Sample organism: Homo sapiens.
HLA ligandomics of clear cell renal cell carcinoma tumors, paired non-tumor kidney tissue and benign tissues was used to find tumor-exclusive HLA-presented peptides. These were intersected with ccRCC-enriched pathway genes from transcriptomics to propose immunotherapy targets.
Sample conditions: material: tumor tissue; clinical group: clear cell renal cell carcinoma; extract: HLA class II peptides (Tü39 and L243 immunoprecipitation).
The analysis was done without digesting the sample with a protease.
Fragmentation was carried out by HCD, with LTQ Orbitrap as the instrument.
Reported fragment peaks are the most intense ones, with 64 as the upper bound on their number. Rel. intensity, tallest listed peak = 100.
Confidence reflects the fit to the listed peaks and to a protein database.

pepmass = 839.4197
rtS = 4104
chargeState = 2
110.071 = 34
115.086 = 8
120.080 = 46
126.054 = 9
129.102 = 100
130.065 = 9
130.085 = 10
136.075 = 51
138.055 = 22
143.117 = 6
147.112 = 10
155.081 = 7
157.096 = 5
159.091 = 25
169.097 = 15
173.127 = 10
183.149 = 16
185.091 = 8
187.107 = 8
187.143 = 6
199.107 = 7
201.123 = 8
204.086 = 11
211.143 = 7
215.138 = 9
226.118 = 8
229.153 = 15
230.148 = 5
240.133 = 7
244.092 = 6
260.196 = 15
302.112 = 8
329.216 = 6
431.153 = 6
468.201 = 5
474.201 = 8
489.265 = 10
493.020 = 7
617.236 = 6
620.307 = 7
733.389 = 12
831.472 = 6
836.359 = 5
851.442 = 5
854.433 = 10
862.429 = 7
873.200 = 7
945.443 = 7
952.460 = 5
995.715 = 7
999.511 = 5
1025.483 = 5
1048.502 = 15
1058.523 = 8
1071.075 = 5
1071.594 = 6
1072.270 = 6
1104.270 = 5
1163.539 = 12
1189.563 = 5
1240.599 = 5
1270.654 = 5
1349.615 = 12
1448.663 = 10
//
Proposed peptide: KTVWDWELMNDIK - very high, 99%
Formula: C77H116N18O22S | Theoretical neutral mass: 1676.8232 Da | Backbone bonds with an ion: 10 of 12 | Protein match: Endoplasmin (HSP90B1, P14625) | Taxon: Homo sapiens
Fragment ions: y1 147.112, y2 260.196, y4 489.265, y5 620.307, y6 733.389, y7 862.429, y8 1048.502, y9 1163.539, y10 1349.615, y11 1448.663, b2 230.148, b3 329.216, b7 945.443, b8 1058.523, b9 1189.563, y1-H2O 129.102, y1-NH3 130.085, DWE internal 431.153, LMND internal 474.201, WDWE internal 617.236, imm(W) 159.091